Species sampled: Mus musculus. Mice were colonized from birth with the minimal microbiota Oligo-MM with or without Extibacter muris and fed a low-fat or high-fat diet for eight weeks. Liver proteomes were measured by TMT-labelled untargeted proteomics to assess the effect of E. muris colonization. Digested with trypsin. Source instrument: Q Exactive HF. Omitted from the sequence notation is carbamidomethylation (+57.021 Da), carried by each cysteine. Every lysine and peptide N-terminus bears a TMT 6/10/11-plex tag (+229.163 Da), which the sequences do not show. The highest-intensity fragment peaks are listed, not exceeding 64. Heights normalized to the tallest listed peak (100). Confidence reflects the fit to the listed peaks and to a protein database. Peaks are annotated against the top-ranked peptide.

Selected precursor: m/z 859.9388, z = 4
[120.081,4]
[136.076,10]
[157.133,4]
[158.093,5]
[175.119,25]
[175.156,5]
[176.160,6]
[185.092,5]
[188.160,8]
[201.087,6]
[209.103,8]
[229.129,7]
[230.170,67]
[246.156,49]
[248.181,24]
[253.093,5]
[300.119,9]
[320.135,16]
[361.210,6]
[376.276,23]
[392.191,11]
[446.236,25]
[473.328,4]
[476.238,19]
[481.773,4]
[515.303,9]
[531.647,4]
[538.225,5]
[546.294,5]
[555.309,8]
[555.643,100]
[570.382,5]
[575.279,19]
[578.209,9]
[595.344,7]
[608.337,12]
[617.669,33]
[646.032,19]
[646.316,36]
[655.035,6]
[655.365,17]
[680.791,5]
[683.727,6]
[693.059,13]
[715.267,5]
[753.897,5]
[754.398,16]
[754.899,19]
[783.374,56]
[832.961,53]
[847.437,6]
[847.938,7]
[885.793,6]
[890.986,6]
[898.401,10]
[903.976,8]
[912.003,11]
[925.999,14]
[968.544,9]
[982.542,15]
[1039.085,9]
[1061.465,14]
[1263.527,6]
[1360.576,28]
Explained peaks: 175.119 y1 +R, 246.156 y2 +A, 446.236 y4 +AE, 575.279 y5 +E, 646.316 y6 +A, 783.374 y7 +H, 392.191 y7^2, 898.401 y8 +D, 1061.465 y9 +Y, 1263.527 y11 +SD, 1360.576 y12 +P, 680.791 y12^2, 361.210 b1 +M, 476.238 b2 +D, 481.773 b4^2 +KE, 546.294 b5^2 +E, 832.961 b8^2 +TKD, 555.643 b8^3, 925.999 b9^2 +W, 617.669 b9^3, 982.542 b10^2 +I, 655.365 b10^3, 1039.085 b11^2 +L, 693.059 b11^3, 158.093 y1-NH3, 229.129 y2-NH3, 185.092 internal PS, 201.087 internal AE, 209.103 internal HA, 253.093 internal DH, 300.119 internal PSD, 578.209 internal PSDYD, 715.267 internal PSDYDH, 136.076 imm. Y, 230.170 intact tag
Interpretation: MDKEETKDWILPSDYDHAEAEAR
Posterior probability: 99%
Formula: C142[13C]12H237N34[15N]3O49S
Calculated mass: 3435.7225 Da
Share of listed intensity explained: 72%
Bonds covered: 17 of 22
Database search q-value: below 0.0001
Protein: Calumenin (Calu, O35887)
Location: 249-271
Taxon: Mus musculus
Order not shown by the fragments: K3-E4, T6-D8, S13-D14, A20-E21